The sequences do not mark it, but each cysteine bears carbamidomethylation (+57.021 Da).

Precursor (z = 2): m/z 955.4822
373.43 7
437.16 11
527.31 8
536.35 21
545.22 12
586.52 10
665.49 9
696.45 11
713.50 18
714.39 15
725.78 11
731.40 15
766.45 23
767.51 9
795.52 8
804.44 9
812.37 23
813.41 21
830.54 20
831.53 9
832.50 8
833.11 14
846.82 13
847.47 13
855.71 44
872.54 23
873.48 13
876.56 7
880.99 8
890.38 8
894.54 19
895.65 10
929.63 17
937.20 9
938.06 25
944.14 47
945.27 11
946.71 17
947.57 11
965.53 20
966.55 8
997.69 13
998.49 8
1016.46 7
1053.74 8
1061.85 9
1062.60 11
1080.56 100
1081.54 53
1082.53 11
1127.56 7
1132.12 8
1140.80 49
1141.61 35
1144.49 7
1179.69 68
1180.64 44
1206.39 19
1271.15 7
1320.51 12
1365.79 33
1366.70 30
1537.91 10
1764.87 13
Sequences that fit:
#1 TVTNEWVDAQTEYLIK: confident
Chemical formula: C86H132N20O29 | Precursor error: +1.5 ppm | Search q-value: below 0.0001 | Stretches of unproven order: T1-V2, T3-E5, L14-K16
Fragment ions:
373.43 7 y3
437.16 11 ?
527.31 8 b5-H2O
536.35 21 y4
545.22 12 b5
586.52 10 ?
665.49 9 y5
696.45 11 ?
713.50 18 b6-H2O
714.39 15 ?
725.78 11 ?
731.40 15 b6
766.45 23 y6
767.51 9 y6 iso1
795.52 8 ?
804.44 9 ?
812.37 23 b7-H2O
813.41 21 ?
830.54 20 b7
831.53 9 b7 iso1
832.50 8 ?
833.11 14 ?
846.82 13 ?
847.47 13 ?
855.71 44 y14^2
872.54 23 ?
873.48 13 ?
876.56 7 y7-H2O
880.99 8 ?
890.38 8 ?
894.54 19 y7
895.65 10 y7 iso1
929.63 17 ?
937.20 9 ?
938.06 25 ?
944.14 47 ?
945.27 11 ?
946.71 17 parent-H2O^2
947.57 11 ?
965.53 20 y8
966.55 8 y8 iso1
997.69 13 ?
998.49 8 ?
1016.46 7 b9
1053.74 8 ?
1061.85 9 ?
1062.60 11 y9-H2O
1080.56 100 y9
1081.54 53 y9 iso1
1082.53 11 ?
1127.56 7 b10-NH3
1132.12 8 ?
1140.80 49 ?
1141.61 35 ?
1144.49 7 b10
1179.69 68 y10
1180.64 44 y10 iso1
1206.39 19 ?
1271.15 7 ?
1320.51 12 ?
1365.79 33 y11
1366.70 30 y11 iso1
1537.91 10 ?
1764.87 13 ?

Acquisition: The sample originates from Magallana gigas. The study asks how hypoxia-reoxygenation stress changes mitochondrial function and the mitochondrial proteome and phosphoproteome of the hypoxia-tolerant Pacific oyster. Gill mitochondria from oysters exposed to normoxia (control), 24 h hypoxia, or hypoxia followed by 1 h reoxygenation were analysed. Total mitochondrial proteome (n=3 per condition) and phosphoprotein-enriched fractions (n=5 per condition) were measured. The protein sample was treated with trypsin for digestion. Fragment masses are of low resolution, good to about 0.5 m/z.